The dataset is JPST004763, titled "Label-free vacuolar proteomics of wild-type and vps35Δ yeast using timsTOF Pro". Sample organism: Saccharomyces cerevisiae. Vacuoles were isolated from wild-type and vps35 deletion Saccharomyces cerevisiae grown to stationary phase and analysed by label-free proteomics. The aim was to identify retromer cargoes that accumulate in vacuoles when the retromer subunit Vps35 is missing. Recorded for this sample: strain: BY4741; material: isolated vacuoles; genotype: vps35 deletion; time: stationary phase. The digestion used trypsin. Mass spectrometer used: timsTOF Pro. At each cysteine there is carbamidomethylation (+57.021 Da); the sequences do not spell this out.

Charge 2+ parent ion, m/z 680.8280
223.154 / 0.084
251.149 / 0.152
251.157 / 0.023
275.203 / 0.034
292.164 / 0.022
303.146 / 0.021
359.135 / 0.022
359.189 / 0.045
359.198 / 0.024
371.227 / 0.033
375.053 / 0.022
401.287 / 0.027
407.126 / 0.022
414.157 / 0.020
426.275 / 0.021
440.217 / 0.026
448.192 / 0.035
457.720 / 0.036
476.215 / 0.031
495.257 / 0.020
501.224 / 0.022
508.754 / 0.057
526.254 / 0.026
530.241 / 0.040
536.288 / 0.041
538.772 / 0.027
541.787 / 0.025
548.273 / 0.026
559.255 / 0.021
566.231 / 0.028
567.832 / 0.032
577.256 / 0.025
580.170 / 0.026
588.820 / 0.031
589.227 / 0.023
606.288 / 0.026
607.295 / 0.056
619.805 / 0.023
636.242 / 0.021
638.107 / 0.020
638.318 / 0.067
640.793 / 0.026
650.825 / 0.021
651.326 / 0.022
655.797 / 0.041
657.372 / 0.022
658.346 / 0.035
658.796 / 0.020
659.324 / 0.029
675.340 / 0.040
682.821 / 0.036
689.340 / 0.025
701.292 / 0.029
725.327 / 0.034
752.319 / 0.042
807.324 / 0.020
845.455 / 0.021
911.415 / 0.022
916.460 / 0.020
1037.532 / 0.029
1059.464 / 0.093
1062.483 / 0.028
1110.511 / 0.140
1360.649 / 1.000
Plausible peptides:
1. HLPSYQEFPDK (0.60)
Neutral mass: 1359.641 Da
Fragment annotation:
223.154 / 0.084 = a2
251.149 / 0.152 = b2
251.157 / 0.023 = unassigned
275.203 / 0.034 = unassigned
292.164 / 0.022 = unassigned
303.146 / 0.021 = unassigned
359.135 / 0.022 = unassigned
359.189 / 0.045 = y3
359.198 / 0.024 = unassigned
371.227 / 0.033 = unassigned
375.053 / 0.022 = unassigned
401.287 / 0.027 = unassigned
407.126 / 0.022 = unassigned
414.157 / 0.020 = unassigned
426.275 / 0.021 = unassigned
440.217 / 0.026 = unassigned
448.192 / 0.035 = unassigned
457.720 / 0.036 = unassigned
476.215 / 0.031 = unassigned
495.257 / 0.020 = unassigned
501.224 / 0.022 = unassigned
508.754 / 0.057 = unassigned
526.254 / 0.026 = unassigned
530.241 / 0.040 = unassigned
536.288 / 0.041 = unassigned
538.772 / 0.027 = unassigned
541.787 / 0.025 = unassigned
548.273 / 0.026 = unassigned
559.255 / 0.021 = unassigned
566.231 / 0.028 = unassigned
567.832 / 0.032 = unassigned
577.256 / 0.025 = unassigned
580.170 / 0.026 = unassigned
588.820 / 0.031 = unassigned
589.227 / 0.023 = unassigned
606.288 / 0.026 = unassigned
607.295 / 0.056 = unassigned
619.805 / 0.023 = unassigned
636.242 / 0.021 = unassigned
638.107 / 0.020 = unassigned
638.318 / 0.067 = unassigned
640.793 / 0.026 = unassigned
650.825 / 0.021 = unassigned
651.326 / 0.022 = unassigned
655.797 / 0.041 = unassigned
657.372 / 0.022 = unassigned
658.346 / 0.035 = unassigned
658.796 / 0.020 = unassigned
659.324 / 0.029 = unassigned
675.340 / 0.040 = unassigned
682.821 / 0.036 = unassigned
689.340 / 0.025 = unassigned
701.292 / 0.029 = unassigned
725.327 / 0.034 = unassigned
752.319 / 0.042 = unassigned
807.324 / 0.020 = unassigned
845.455 / 0.021 = unassigned
911.415 / 0.022 = unassigned
916.460 / 0.020 = unassigned
1037.532 / 0.029 = unassigned
1059.464 / 0.093 = unassigned
1062.483 / 0.028 = unassigned
1110.511 / 0.140 = y9
1360.649 / 1.000 = precursor